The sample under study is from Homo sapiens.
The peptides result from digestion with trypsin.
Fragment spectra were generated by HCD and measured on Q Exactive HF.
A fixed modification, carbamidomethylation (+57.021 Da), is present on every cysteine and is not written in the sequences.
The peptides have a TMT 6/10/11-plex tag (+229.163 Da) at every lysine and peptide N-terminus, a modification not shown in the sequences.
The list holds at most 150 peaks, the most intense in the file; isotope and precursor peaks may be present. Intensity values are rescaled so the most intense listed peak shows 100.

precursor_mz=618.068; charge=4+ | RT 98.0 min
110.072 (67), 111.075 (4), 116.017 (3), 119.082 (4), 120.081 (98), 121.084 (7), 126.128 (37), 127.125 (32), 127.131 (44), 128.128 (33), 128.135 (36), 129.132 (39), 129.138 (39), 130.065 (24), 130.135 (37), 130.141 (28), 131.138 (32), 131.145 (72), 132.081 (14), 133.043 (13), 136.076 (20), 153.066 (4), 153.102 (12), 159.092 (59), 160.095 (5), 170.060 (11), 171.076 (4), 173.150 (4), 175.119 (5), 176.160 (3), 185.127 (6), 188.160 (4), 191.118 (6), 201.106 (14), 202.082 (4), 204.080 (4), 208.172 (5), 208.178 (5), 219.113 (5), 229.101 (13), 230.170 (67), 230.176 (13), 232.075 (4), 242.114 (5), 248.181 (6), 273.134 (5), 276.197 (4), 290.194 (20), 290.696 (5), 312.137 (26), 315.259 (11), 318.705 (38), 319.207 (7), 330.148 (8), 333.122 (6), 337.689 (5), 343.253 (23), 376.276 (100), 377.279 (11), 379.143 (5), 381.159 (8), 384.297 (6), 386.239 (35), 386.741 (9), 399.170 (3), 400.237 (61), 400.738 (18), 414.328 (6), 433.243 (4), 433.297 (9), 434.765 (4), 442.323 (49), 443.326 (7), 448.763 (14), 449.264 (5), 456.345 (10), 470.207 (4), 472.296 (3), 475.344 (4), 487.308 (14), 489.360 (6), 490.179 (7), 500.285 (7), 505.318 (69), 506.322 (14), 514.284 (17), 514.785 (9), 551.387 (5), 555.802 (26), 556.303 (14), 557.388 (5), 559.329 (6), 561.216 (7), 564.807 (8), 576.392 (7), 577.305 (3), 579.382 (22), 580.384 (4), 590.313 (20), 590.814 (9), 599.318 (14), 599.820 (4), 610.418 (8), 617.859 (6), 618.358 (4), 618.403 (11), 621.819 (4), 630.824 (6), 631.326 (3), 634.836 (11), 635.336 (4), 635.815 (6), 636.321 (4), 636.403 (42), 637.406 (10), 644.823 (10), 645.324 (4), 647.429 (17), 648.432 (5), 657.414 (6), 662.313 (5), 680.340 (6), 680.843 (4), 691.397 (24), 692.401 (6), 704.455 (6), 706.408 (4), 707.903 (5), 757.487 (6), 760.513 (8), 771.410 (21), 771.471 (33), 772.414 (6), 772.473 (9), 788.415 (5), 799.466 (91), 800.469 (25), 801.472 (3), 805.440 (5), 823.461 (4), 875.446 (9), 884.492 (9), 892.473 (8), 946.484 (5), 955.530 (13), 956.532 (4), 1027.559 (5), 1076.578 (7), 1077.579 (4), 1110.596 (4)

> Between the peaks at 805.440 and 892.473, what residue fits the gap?
Gap of 87.033 observed, consistent with residue mass 87.032 for serine (S).

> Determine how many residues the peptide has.
Its length is 17 residues.

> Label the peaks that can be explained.
immonium H (110.072) | immonium H 13C (111.075) | immonium F (120.081) | immonium F 13C (121.084) | reporter ion (126.128) | reporter ion (127.125) | reporter ion (127.131) | reporter ion (128.128) | reporter ion (128.135) | reporter ion (129.132) | reporter ion (129.138) | reporter ion (130.135) | reporter ion (130.141) | reporter ion (131.138) | reporter ion (131.145) | immonium C(cam) (133.043) | immonium Y (136.076) | immonium W (159.092) | immonium W 13C (160.095) | int. AF-CO (191.118) | int. PM-CO (201.106) | int. SN (202.082) | int. CA-CO (204.080) | int. AF (219.113) | int. PM (229.101) | whole tag (230.170) | int. CA (232.075) | b3++ (290.194) | b3++ 13C (290.696) | int. PMT-H2O (312.137) | a1+ (315.259) | b4++ (318.705) | b4++ 13C (319.207) | int. PMT (330.148) | int. TCA (333.122) | y3-NH3++ (337.689) | b1+ (343.253) | y1+ (376.276) | y1+ 13C (377.279) | int. CAF (379.143) | b5++ (400.237) | b5++ 13C (400.738) | a2+ (414.328) | b2+ (442.323) | b2+ 13C (443.326) | b6++ (448.763) | b6++ 13C (449.264) | y2-H2O+ (487.308) | int. PMTC (490.179) | y2+ (505.318) | y2+ 13C (506.322) | b7++ (514.284) | b7++ 13C (514.785) | a3+ (551.387) | int. PMTCA (561.216) | b8++ (564.807) | b3+ (579.382) | b3+ 13C (580.384) | b9-H2O++ (635.815) | b9-H2O++ 13C (636.321) | b4+ (636.403) | b4+ 13C (637.406) | b9++ (644.823) | b9++ 13C (645.324) | b10++ (680.340) | b10++ 13C (680.843) | y3+ (691.397) | y3+ 13C (692.401) | a5+ (771.471) | a5+ 13C (772.473) | y4-NH3+ (788.415) | b5+ (799.466) | b5+ 13C (800.469) | b5+ 13C2 (801.472) | y4+ (805.440) | y5-NH3+ (875.446) | y5+ (892.473) | y6-NH3+ (946.484) | b7+ (1027.559)

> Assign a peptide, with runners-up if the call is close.
  LVHGYPMTCAFASNWEK 0.99

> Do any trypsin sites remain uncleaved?
No.

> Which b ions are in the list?
b1, b2, b3, b4, b5, b6, b7, b8, b9 and b10.

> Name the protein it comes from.
Sulfotransferase 1B1 (SULT1B1, O43704), residues 14 to 30.